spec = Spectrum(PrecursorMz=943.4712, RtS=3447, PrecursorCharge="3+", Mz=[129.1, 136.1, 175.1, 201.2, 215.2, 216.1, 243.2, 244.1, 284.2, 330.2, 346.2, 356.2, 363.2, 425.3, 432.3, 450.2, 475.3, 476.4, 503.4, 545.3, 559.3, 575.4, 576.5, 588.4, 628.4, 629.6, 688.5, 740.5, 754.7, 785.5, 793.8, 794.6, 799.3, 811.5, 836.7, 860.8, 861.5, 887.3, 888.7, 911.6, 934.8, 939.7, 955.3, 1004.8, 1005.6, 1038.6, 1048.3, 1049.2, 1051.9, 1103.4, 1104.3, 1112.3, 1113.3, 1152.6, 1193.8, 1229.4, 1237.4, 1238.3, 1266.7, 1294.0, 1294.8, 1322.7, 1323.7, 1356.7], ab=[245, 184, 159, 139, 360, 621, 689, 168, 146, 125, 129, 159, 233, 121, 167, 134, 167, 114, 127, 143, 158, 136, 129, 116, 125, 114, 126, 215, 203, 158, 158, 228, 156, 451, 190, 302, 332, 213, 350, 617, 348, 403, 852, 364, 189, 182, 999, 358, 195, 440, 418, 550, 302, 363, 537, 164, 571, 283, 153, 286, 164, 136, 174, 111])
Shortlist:
  LELSYQSVSAENLQLQHSLESSTHK (high)
PTMs: none | Chemical formula: C121H194N34O44 | Precursor error: -2.5 ppm | Bond coverage: 15 of 24 | Protein match: Protein Daple (Ccdc88c, Q6VGS5) | Location: 754-778
Peak annotations:
284.2 y2
559.3 y5
688.5 y6
888.7 y8
1266.7 y11
754.7 y13++
503.4 y13+++
811.5 y14++
911.6 y16++
955.3 y17++
1004.8 y18++
1048.3 y19++
1112.3 y20++
1193.8 y21++
1237.4 y22++
1294.0 y23++
243.2 b2
356.2 b3
129.1 y1-H2O
425.3 b4-H2O
588.4 b5-H2O
215.2 a2
136.1 Imm-Y

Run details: The sample was prepared from Mus musculus. Peptides were generated by digestion with trypsin. Acquisition: HCD on Orbitrap Fusion. MS2 resolution: low (0.5 m/z tolerance).